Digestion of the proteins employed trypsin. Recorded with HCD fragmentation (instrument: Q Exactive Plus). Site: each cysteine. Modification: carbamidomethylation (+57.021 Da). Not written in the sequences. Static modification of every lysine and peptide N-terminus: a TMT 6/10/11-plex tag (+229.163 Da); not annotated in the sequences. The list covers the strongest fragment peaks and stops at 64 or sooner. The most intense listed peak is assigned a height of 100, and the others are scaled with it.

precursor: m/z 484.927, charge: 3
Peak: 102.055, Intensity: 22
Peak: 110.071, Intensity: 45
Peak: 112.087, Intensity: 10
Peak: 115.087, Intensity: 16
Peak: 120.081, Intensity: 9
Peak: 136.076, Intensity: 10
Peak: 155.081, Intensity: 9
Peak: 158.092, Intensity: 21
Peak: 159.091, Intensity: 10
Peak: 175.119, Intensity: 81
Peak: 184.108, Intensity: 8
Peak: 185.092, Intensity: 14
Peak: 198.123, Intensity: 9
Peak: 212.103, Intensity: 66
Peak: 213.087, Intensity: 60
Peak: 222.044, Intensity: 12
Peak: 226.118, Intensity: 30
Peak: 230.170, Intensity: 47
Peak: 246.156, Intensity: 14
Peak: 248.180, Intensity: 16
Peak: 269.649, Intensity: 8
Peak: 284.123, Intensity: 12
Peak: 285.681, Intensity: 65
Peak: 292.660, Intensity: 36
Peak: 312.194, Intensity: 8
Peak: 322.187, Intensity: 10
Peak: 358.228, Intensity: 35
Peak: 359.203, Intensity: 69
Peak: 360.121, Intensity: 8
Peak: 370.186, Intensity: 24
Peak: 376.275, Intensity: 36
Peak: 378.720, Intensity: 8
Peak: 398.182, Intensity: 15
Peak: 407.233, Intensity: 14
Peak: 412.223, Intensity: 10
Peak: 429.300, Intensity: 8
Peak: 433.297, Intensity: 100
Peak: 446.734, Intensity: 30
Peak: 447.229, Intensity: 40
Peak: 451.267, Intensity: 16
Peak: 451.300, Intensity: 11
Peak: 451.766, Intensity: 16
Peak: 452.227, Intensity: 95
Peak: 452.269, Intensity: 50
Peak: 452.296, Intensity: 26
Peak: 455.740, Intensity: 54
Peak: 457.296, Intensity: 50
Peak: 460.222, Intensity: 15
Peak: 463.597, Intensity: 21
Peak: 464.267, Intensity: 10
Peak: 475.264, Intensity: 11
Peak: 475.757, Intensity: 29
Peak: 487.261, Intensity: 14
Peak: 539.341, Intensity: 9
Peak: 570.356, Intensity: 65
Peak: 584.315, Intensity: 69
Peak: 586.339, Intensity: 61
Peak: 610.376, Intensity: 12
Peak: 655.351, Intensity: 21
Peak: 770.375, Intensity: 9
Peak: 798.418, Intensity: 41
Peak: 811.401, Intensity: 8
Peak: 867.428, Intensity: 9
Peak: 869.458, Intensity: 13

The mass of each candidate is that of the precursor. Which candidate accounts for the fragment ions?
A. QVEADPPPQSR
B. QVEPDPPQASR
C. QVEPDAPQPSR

Chosen: C (QVEPDAPQPSR).

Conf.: 0.99
Ions assigned: 175.119 is y1+ +R, 359.203 is y3+ +PS, 487.261 is y4+ +Q, 584.315 is y5+ +P, 292.660 is y5++, 655.351 is y6+ +A, 770.375 is y7+ +D, 867.428 is y8+ +P, 358.228 is b1+ +Q, 457.296 is b2+ +V, 586.339 is b3+ +E, 798.418 is b5+ +PD, 869.458 is b6+ +A, 158.092 is y1-NH3+, 429.300 is a2+, 284.123 is int PDA, 102.055 is immonium E, 112.087 is immonium R-NH3, 230.170 is cleaved tag